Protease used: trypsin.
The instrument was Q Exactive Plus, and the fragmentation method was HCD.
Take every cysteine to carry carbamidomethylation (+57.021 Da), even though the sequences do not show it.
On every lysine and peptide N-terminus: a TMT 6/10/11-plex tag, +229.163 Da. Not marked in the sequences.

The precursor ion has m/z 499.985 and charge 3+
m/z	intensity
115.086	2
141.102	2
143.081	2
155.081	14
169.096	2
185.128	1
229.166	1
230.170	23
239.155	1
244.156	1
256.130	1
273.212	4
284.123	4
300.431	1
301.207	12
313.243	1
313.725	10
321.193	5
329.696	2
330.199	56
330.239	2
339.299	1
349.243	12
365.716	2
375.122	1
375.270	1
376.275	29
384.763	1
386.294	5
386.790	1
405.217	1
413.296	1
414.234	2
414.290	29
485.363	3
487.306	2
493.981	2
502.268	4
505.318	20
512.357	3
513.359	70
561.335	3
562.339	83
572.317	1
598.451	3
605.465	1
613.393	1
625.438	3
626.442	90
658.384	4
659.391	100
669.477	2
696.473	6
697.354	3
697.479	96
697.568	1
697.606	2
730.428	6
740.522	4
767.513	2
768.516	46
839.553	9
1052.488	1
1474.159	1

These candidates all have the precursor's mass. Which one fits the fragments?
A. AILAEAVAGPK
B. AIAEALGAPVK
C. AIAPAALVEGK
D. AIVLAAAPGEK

D
Counting the matched b and y ions gives 3 for A, 3 for B, 4 for C and 14 for D.

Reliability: very high
Peak annotations: 659.391 y4, 697.479 b5, 626.442 b4, 562.339 y3, 513.359 b3, 330.199 y4++, 768.516 b6, 414.290 b2, 376.275 y1, 230.170 intact tag, 505.318 y2, 155.081 int(PG), 301.207 b1, 839.553 b7, 730.428 y5, 321.193 y4-H2O++, 386.294 a2, 284.123 int(PGE), 740.522 a6, 273.212 a1, 485.363 a3, 598.451 a4, 487.306 y2-H2O, 115.086 int(AA-CO), 365.716 y5++, 169.096 int(AP), 493.981 parent-H2O+++, 141.102 int(AP-CO), 143.081 int(AA), 244.156 y2-H2O++, 185.128 int(LA)